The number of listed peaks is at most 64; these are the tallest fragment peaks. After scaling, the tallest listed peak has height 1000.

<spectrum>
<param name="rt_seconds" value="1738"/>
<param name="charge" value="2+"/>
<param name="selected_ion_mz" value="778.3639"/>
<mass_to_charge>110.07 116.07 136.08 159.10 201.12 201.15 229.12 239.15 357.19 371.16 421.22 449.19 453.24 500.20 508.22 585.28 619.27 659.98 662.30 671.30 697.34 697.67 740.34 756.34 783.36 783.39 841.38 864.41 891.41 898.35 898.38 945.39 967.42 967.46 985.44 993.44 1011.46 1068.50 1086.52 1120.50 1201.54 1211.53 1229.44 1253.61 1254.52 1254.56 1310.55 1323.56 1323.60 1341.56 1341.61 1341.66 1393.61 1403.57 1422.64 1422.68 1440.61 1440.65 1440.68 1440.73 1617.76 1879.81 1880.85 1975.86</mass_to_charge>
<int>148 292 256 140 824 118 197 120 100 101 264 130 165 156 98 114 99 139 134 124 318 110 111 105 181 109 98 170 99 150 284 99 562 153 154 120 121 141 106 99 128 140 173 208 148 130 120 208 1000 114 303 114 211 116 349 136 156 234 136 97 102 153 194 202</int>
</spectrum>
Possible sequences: {"DLQPWHSFGADSVP": "confident, 99%"}
Modifications: none
Monoisotopic mass: 1554.7103 Da
Mass error: +1.9 ppm
Backbone bonds with an ion: 8 of 13
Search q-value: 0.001
Protein: Amyloid-beta precursor protein (APP, P05067)
Position in protein: 617-630
Organism: Homo sapiens
Observed mass: 1554.713 Da
Order not shown by the fragments: Q3-S7, A10-D11
Explained peaks: 110.07 Imm-H, 116.07 y1+, 201.12 a2+, 229.12 b2+, 619.27 b11-NH3++, 662.30 b12-H2O++, 671.30 b12++, 864.41 b7+, 1011.46 b8+, 1068.50 b9+, 1254.56 b11+, 1323.56 b12-H2O+, 1341.61 b12+, 1422.64 b13-H2O+, 1422.68 y13-H2O+, 1440.65 b13+, 1440.68 y13+

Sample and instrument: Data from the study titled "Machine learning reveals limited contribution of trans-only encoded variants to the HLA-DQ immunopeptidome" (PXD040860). Taxon: Homo sapiens. Enzyme field: none; sample not digested. Acquired on TripleTOF 5600.